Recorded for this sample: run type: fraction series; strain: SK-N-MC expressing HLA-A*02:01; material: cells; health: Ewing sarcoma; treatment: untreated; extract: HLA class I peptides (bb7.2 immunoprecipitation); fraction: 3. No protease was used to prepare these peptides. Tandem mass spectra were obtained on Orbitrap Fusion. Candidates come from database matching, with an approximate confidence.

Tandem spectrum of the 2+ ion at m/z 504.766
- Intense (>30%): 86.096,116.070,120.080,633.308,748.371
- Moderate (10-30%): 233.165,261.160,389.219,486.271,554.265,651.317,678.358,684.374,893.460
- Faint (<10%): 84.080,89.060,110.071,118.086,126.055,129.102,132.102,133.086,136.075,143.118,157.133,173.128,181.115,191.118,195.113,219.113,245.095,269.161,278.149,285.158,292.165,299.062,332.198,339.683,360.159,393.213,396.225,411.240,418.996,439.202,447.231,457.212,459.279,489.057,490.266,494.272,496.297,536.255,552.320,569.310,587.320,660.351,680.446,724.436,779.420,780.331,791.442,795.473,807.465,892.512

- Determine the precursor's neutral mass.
  Evaluating 2 × (m/z − 1.00728) gives 1007.517 Da.

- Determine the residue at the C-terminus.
  Proline [P].

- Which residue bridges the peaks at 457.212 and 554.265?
  It works out to 97.053, which fits proline (P) (residue mass 97.053).

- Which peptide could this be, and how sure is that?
  FLPPPPPM(ox)P
Probability: 0.99

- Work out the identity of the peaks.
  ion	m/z
immonium L/I	86.096
y1	116.070
immonium F	120.080
PP internal	195.113
a2	233.165
y2-H2O	245.095
b2	261.160
PPP internal	292.165
y3	360.159
PPPP internal	389.219
y4-CH4SO	393.213
y4-H2O	439.202
y4	457.212
PPPPP internal	486.271
y5-CH4SO	490.266
PPPPM(ox) internal	536.255
b5	552.320
y5	554.265
y6-CH4SO	587.320
PPPPPM(ox) internal	633.308
y6	651.317
y7-CH4SO	684.374
y7	748.371
b8	893.460

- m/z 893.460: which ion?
  mz=893.460; ion=b8; description=the first 8 residues (FLPPPPPM), charge 1+

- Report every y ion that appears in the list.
  y1, y3, y4, y5, y6 and y7.

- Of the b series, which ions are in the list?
  b2, b5 and b8.